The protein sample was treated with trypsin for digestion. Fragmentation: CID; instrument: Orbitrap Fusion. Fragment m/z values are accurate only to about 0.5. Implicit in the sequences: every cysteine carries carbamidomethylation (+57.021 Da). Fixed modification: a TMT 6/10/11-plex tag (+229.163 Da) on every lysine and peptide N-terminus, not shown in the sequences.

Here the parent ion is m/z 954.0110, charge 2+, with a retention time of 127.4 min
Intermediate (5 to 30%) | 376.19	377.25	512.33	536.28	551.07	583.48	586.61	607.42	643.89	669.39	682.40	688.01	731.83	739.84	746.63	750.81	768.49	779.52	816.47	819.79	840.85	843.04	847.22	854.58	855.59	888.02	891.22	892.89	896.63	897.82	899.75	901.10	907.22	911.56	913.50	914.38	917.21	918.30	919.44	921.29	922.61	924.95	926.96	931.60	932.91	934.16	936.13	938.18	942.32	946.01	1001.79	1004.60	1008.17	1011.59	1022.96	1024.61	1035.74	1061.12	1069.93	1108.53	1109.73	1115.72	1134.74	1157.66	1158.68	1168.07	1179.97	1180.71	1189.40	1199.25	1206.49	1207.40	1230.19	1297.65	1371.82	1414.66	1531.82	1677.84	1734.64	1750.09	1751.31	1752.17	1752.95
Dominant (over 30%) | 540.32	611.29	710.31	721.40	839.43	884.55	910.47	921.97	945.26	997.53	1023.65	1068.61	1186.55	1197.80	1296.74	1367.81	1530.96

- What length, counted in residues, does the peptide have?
  12 residues long.

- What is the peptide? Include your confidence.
  FYAVEALYNACK (confidence 0.99)

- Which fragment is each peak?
  y1 376.19; b1 377.25; a2 512.33; y2 536.28; b2 540.32; a3 583.48; y3 607.42; b3 611.29; a4 682.40; b4 710.31; y4 721.40; b5 839.43; y5 884.55; b6 910.47; b6 isotope 911.56; prec-H2O^2+ 945.26; y6 997.53; b7 1023.65; b7 isotope 1024.61; y7 1068.61; b8 1186.55; y8 1197.80; y9 1296.74; y9 isotope 1297.65; y10 1367.81; b10 1371.82; y11 1530.96

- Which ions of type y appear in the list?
  y1, y2, y3, y4, y5, y6, y7, y8, y9, y10 and y11.

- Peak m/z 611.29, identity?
  That's b3 at m/z 611.29, in other words the first 3 residues (FYA), charge 1+.